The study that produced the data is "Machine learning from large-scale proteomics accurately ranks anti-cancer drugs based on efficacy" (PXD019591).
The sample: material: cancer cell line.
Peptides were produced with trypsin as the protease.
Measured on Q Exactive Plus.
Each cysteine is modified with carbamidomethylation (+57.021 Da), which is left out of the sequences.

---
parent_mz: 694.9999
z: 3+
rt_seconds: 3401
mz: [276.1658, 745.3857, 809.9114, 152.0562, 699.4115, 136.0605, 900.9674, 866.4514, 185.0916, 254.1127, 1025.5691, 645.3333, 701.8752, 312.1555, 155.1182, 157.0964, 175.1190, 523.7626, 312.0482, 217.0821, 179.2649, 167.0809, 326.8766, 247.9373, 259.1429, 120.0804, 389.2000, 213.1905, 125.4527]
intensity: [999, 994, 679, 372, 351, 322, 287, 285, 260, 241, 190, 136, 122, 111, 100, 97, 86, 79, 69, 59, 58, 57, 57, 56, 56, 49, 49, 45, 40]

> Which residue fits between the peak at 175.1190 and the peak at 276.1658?
It works out to 101.0468, which fits threonine (T) (residue mass 101.0477).

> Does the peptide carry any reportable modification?
Yes, list phosphorylation on S3.

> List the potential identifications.
1. SPS(+79.97)LESLSRPPSLGFGDTR, 95%

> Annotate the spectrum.
m/z 276.1658: y2
m/z 745.3857: y14^2
m/z 809.9114: y15^2
m/z 900.9674: y17-H3PO4^2
m/z 866.4514: y16^2
m/z 185.0916: b2
m/z 254.1127: b3-H3PO4
m/z 645.3333: y12^2
m/z 701.8752: y13^2
m/z 157.0964: a2
m/z 175.1190: y1
m/z 523.7626: y10^2
m/z 217.0821: int. ES
m/z 167.0809: b2-H2O
m/z 259.1429: y2-NH3
m/z 120.0804: immonium F

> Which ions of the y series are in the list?
y1, y2, y10, y12, y13, y14, y15 and y16.

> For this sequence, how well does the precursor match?
Referenced to the computed m/z of 695.0000, the error is -0.2 ppm.

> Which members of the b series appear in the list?
b2.